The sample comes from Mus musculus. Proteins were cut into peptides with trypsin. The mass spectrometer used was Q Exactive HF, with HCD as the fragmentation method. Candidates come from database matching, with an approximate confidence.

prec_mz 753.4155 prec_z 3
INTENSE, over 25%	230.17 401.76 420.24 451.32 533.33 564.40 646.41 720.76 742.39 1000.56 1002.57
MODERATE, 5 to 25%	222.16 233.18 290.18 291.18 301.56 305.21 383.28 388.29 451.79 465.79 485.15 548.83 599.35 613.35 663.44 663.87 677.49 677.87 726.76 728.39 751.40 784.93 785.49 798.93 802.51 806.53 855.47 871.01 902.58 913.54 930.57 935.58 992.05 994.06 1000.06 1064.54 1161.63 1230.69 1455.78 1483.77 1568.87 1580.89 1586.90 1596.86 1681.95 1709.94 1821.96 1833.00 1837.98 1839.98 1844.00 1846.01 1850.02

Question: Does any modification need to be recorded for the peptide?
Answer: Yes, the peptide has a TMTpro tag on the N-terminus, phosphorylation on S7 and a TMTpro tag on K13.

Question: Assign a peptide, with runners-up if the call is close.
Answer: [+304.2071]-DIIRQPS[+79.9663]EEEIIK[+304.2071], 99%

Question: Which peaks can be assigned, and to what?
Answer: 451.32 (y1), 420.24 (b1), 720.76 (p-98^3), 564.40 (y2), 742.39 (b10-98^2), 401.76 (b4^2), 533.33 (b2), 646.41 (b3), 548.83 (b7-98^2), 798.93 (b11-98^2), 1483.77 (b10-98), 677.49 (y3), 913.54 (b5-17), 305.21 (intact tag), 802.51 (b4), 871.01 (y12-98^2), 785.49 (b4-17), 677.87 (b9-98^2), 465.79 (b5^2), 613.35 (b8-98^2), 1230.69 (y8-98), 806.53 (y4), 855.47 (b12-98^2), 1596.86 (b11-98), 930.57 (b5), 1709.94 (b12-98), 1821.96 (y12-17), 383.28 (int IIR), 902.58 (a5), 935.58 (y5)

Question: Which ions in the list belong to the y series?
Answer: y1, y2, y3, y4 and y5.

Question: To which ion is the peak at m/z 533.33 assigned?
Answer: The peak at m/z 533.33 comes from b2, that is, the first 2 residues (DI), charge 1+.